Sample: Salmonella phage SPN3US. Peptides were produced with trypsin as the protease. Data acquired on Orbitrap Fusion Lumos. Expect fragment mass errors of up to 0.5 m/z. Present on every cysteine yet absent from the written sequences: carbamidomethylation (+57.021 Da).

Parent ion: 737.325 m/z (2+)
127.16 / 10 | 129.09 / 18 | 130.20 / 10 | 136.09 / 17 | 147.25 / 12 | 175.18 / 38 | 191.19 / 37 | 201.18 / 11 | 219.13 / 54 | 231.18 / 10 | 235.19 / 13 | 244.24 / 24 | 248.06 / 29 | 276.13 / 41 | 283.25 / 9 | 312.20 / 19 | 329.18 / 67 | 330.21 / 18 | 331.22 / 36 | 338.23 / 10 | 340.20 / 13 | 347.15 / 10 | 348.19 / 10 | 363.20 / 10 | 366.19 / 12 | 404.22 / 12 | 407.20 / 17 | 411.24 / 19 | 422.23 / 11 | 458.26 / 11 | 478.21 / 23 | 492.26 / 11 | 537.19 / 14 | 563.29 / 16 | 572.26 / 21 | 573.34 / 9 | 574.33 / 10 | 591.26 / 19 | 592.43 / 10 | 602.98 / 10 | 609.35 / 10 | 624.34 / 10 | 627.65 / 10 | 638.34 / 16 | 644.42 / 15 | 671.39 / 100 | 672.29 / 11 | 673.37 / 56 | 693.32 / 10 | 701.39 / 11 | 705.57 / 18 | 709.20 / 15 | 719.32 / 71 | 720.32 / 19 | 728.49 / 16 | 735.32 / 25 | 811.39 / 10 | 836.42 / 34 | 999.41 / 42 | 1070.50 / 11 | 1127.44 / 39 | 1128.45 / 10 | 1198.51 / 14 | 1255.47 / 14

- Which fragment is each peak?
  136.09: imm(Y); 175.18: y1; 191.19: a2; 219.13: b2; 248.06: a3; 276.13: b3; 312.20: y3-17; 329.18: y3; 347.15: b4; 404.22: b5; 458.26: y4; 572.26: y5; 573.34: y5+i; 638.34: b7; 728.49: parent-18(2+); 735.32: y6; 836.42: y7; 999.41: y8; 1070.50: y9; 1127.44: y10; 1198.51: y11; 1255.47: y12

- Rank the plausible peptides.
  M[Oxidation]AGAGAYTYNEPGR
Certainty: high